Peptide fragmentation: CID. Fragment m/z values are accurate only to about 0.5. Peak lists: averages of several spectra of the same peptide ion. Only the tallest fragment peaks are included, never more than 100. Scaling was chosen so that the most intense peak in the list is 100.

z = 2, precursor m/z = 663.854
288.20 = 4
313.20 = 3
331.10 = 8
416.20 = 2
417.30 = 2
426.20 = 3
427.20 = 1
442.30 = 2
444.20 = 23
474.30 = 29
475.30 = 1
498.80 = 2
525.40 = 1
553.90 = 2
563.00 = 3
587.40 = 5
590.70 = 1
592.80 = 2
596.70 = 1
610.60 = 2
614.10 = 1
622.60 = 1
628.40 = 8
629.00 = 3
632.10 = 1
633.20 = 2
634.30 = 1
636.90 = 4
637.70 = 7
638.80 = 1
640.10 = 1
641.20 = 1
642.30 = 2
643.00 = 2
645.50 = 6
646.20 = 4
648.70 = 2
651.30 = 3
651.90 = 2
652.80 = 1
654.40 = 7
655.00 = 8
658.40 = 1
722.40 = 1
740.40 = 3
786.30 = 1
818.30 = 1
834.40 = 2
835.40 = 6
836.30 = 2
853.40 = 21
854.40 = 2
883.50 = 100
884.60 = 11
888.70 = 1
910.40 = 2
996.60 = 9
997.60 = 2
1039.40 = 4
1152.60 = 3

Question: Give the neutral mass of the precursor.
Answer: Subtract 1.00728 from the m/z and multiply the result by 2: 1325.693 Da.

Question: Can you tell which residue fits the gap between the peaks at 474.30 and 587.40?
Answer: The separation is 113.10, consistent with leucine or isoleucine (L/I) at residue mass 113.08.

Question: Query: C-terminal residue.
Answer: R = arginine.

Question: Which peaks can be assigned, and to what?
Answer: 288.20: y2 +LR, 474.30: y4 +GE, 587.40: y5 +I, 883.50: y8 +PQA, 442.30: y8 2+, 996.60: y9 +L, 563.00: y10 2+ +Q, 331.10: b3 +DSQ, 444.20: b4 +L, 740.40: b7 +PQA, 853.40: b8 +I, 1039.40: b10 +GE, 1152.60: b11 +L, 313.20: b3-H2O, 426.20: b4-H2O, 651.30: b6-H2O, 835.40: b8-H2O, 655.00: precursor-H2O 2+, 475.30: y4 iso1, 836.30: b8-H2O iso1, 854.40: b8 iso1, 884.60: y8 iso1, 997.60: y9 iso1

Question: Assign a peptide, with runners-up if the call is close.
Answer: DSQLPQAIGELR, 0.99

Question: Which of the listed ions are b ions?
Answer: b3, b4, b7, b8, b10 and b11.

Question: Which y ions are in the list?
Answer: y2, y4, y5, y8, y9 and y10.

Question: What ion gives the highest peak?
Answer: It is y8 at m/z 883.50: the last 8 residues (PQAIGELR), charge 1+.

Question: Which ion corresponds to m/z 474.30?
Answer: m/z: 474.30 | Ion: y4 | Description: the last 4 residues (GELR), charge 1+